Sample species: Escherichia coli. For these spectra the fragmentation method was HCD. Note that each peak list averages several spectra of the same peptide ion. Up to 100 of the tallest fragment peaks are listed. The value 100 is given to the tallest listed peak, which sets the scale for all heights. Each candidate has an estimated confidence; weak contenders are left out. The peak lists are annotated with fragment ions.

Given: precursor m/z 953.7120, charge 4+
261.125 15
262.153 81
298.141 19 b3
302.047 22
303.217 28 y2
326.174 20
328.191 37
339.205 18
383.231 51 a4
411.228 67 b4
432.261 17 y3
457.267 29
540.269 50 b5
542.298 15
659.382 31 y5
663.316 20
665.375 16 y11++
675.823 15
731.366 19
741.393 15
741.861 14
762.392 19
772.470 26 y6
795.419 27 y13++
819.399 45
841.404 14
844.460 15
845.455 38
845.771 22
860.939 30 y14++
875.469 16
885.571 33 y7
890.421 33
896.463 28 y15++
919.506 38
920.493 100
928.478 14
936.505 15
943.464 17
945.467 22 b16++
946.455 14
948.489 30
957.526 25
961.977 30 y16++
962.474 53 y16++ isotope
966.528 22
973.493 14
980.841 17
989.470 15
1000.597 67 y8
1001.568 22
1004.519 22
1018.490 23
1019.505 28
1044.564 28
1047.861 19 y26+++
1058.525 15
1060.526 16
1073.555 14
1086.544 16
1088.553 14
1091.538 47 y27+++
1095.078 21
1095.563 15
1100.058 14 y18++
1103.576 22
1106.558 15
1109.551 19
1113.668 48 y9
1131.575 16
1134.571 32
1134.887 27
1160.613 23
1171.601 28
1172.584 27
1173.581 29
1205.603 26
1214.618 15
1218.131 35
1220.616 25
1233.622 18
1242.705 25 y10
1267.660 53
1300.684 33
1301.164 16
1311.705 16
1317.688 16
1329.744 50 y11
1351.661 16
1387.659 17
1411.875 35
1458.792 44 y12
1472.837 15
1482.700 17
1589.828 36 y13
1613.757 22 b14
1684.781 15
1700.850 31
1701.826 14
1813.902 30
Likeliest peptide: Q[Gln->pyro-Glu]SVLEMSDVNERLEYLMAMMESEIDLLQVEKR [99%]
Modifications: cyclisation to pyroglutamate on Q1 | Molecular formula: C162H267N41O56S4 | Calculated mass: 3810.8188 Da | Matched intensity: 34% | Order not fixed by the main ion series: Q1-V3, S7-E14, Y15-L16, Q28-V29, K31-R32